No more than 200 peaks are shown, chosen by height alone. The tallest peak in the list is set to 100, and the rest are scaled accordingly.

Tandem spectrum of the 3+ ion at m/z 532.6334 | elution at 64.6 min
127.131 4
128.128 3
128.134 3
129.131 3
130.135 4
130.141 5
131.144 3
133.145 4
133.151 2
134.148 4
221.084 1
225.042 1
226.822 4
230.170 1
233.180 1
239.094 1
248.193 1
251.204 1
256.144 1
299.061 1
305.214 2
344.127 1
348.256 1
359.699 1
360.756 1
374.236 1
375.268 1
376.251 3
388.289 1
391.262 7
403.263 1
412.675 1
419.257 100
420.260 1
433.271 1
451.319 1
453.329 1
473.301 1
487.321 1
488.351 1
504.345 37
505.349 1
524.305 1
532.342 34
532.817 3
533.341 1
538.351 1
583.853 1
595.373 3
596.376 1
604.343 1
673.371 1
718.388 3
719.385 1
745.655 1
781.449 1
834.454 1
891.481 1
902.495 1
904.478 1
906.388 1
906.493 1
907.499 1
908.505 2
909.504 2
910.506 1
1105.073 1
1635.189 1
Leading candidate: [+304.2071]-APMNPWGSK[+304.2071] [0.90]
Elemental formula: C60[13C]14H116N14[15N]4O18S
Theoretical neutral mass: 1594.8787 Da
Mass error: -0.2 ppm
Explained intensity: 19%
Cleavages seen: 8 of 8
Source protein: Cytochrome c oxidase subunit 1 (ctaD, Q6MR14)
Taxon: Bdellovibrio bacteriovorus
Precursor neutral mass: 1594.878 Da
Order taken from the database: none
Matched peaks: 451.319 y1, 538.351 y2, 595.373 y3, 781.449 y4, 376.251 b1, 473.301 b2, 604.343 b3, 718.388 b4, 348.256 a1, 305.214 intact tag, 127.131 reporter, 128.128 reporter, 128.134 reporter, 129.131 reporter, 130.135 reporter, 130.141 reporter, 131.144 reporter, 133.145 reporter, 133.151 reporter, 134.148 reporter, 596.376 y3 iso1

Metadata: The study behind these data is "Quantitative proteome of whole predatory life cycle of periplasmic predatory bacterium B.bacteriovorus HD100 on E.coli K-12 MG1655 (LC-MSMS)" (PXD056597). Biological source: Bdellovibrio bacteriovorus HD100. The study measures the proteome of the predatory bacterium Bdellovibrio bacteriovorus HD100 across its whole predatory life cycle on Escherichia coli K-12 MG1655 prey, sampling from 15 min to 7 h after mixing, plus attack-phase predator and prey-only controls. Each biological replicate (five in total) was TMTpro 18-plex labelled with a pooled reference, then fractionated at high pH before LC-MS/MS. For digestion, trypsin was used. These spectra were measured on Orbitrap Fusion Lumos.